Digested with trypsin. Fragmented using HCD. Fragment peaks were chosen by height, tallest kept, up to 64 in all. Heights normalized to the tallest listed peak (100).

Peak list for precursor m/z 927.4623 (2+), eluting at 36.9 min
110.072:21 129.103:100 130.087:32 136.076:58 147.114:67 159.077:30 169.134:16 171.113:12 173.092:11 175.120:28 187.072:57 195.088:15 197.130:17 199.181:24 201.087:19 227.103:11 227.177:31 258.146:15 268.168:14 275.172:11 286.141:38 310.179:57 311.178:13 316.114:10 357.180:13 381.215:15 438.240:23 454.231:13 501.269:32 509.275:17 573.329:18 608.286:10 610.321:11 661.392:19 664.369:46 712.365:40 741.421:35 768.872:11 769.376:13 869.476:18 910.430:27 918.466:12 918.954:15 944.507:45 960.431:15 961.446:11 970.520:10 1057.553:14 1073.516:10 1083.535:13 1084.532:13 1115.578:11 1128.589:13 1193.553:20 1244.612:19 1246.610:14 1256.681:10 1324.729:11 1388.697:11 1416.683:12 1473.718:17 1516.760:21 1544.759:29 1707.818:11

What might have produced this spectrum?
ILMFRPADGNETAGAYK (confidence 99%)

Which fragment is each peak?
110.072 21 ?
129.103 100 y(1)-H2O
130.087 32 y(1)-NH3
136.076 58 imm(Y)
147.114 67 y(1)
159.077 30 internal AD-CO
169.134 16 ?
171.113 12 ?
173.092 11 internal TA
175.120 28 ?
187.072 57 internal AD
195.088 15 ?
197.130 17 ?
199.181 24 a(2)
201.087 19 ?
227.103 11 ?
227.177 31 b(2)
258.146 15 ?
268.168 14 ?
275.172 11 ?
286.141 38 ?
310.179 57 y(2)
311.178 13 ?
316.114 10 ?
357.180 13 ?
381.215 15 y(3)
438.240 23 y(4)
454.231 13 ?
501.269 32 b(9)^2
509.275 17 y(5)
573.329 18 ?
608.286 10 ?
610.321 11 y(6)
661.392 19 b(5)
664.369 46 ?
712.365 40 ?
741.421 35 b(6)-NH3
768.872 11 ?
769.376 13 ?
869.476 18 ?
910.430 27 y(9)
918.466 12 precursor-H2O^2
918.954 15 precursor-NH3^2
944.507 45 b(8)
960.431 15 ?
961.446 11 ?
970.520 10 ?
1057.553 14 ?
1073.516 10 ?
1083.535 13 ?
1084.532 13 ?
1115.578 11 b(10)
1128.589 13 ?
1193.553 20 y(12)
1244.612 19 b(11)
1246.610 14 ?
1256.681 10 ?
1324.729 11 ?
1388.697 11 ?
1416.683 12 b(13)
1473.718 17 b(14)
1516.760 21 a(15)
1544.759 29 b(15)
1707.818 11 b(16)

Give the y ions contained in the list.
y1, y2, y3, y4, y5, y6, y9 and y12.

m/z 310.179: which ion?
m/z 310.179 corresponds to y(2), i.e. the last 2 residues (YK), charge 1+.